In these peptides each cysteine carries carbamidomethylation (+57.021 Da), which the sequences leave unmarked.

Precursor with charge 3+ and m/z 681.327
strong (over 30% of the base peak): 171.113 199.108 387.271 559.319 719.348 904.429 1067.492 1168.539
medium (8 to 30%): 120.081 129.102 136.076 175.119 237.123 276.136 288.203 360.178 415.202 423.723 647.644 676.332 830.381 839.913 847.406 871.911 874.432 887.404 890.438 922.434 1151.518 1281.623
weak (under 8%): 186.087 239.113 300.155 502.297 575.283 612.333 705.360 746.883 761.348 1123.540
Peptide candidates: {"TPTGEM[+15.9949]KITYGQCGDVLR": "99%"}
Modifications: oxidation on M6; Molecular formula: C85H140N24O30S2; Theoretical neutral mass: 2040.9609 Da; Matched intensity: 88%; Cleavages seen: 15 of 17; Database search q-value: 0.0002; Measured neutral mass: 2040.959 Da; Stretches of unproven order: G4-M6
Fragment assignments: 136.076 (imm(Y)); 171.113 (a2); 175.119 (y1); 186.087 (internal-GQ); 199.108 (b2); 276.136 (internal-M[+15.9949]K); 288.203 (y2); 300.155 (b3); 360.178 (y6^2); 387.271 (y3); 415.202 (y7-H2O^2); 502.297 (y4); 559.319 (y5); 647.644 (y17^3); 705.360 (y12^2); 719.348 (y6); 761.348 (b7); 830.381 (y7-NH3); 839.913 (y15-CH4SO^2); 847.406 (y7); 871.911 (y15^2); 874.432 (b8); 887.404 (y8-NH3); 890.438 (y16-CH4SO^2); 904.429 (y8); 922.434 (y16^2); 1067.492 (y9); 1151.518 (y10-NH3); 1168.539 (y10); 1281.623 (y11)

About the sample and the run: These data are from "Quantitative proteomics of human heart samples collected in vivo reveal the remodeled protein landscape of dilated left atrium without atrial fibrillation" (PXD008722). This one is from Homo sapiens. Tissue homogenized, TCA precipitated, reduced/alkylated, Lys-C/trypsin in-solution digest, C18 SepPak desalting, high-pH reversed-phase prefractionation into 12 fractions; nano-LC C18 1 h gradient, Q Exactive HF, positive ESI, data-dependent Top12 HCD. Sample conditions: material: right atrium biopsy; clinical group: mitral valve regurgitation; fraction: 1. Cleavage enzyme: trypsin. The fragments were produced by HCD.